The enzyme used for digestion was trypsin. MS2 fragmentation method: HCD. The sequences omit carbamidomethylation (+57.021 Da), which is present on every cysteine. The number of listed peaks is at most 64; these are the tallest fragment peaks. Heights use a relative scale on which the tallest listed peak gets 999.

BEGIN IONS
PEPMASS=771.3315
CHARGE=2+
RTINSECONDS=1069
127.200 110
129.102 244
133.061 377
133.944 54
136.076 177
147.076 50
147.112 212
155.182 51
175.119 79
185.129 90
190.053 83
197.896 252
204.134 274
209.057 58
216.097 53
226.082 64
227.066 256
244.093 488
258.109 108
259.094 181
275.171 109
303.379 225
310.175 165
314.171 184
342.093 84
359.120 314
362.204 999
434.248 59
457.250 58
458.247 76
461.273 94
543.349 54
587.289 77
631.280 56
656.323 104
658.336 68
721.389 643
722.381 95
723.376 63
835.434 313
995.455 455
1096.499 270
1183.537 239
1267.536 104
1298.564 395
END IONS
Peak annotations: 147.112: y1 +K; 204.134: y2 +G; 275.171: y3 +A; 362.204: y4 +S; 461.273: y5 +V; 721.389: y7 +PY; 835.434: y8 +N; 995.455: y9 +C; 1096.499: y10 +T; 1183.537: y11 +S; 1298.564: y12 +D; 244.093: b2 +DQ; 359.120: b3 +D; 129.102: y1-H2O; 226.082: b2-H2O; 227.066: b2-NH3; 342.093: b3-NH3; 216.097: a2; 136.076: imm Y
Possible peptides:
#1 DQDSTCNPYVSAGK: 99%
Mods: only the fixed ones; Molecular formula: C62H96N18O26S; Error: +1.3 ppm; Backbone bonds with an ion: 11 of 13; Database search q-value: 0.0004; Precursor neutral mass: 1540.648 Da; Specificity: one end was not made by the enzyme; Order not shown by the fragments: D1-Q2, P8-Y9